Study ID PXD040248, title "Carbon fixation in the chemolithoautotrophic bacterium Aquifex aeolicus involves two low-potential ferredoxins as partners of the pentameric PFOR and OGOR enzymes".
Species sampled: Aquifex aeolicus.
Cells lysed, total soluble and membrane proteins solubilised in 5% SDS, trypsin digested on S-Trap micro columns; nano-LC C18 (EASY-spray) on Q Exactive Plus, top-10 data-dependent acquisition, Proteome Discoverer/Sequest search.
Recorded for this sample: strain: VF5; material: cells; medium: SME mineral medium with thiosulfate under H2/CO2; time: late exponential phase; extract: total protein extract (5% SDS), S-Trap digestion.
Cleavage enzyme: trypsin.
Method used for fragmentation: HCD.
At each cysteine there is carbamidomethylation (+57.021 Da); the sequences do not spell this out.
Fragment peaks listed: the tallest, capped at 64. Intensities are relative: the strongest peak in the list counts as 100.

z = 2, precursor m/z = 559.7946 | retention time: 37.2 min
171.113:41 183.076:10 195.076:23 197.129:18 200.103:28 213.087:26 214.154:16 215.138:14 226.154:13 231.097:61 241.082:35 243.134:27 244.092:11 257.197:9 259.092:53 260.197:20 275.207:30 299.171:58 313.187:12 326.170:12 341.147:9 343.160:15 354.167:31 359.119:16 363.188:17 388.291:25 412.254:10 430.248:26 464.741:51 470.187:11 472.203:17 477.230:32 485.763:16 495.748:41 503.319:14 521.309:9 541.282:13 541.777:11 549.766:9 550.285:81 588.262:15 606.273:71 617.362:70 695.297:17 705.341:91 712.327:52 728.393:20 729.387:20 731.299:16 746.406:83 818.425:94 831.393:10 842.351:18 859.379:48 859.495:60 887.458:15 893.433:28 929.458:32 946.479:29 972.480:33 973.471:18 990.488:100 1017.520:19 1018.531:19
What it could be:
1. KPNEENFIK | 0.95
Modified residues: none; Monoisotopic mass: 1117.5768 Da; Error: -1.9 ppm; Share of listed intensity explained: 19%; Cleavages seen: 6 of 8; Source protein: Ribonucleoside-diphosphate reductase subunit beta (nrdB, O67475); Protein positions: 177-185
Explained peaks: 260.197 = y2+, 521.309 = y4+, 893.433 = y7+, 990.488 = y8+, 495.748 = y8++, 226.154 = b2+, 712.327 = b6+, 972.480 = b8+, 973.471 = y8-NH3+, 695.297 = b6-NH3+, 341.147 = int(PNE), 470.187 = int(PNEE), 731.299 = int(PNEENF)
Probable second peptide in the scan: VAQLVENSEK/2 at m/z 558.80, with 171.113 = b2+, 299.171 = b3+, 363.188 = y3+, 412.254 = b4+, 477.230 = y4+, 606.273 = y5+, 705.341 = y6+, 818.425 = y7+, 946.479 = y8+, 1017.520 = y9+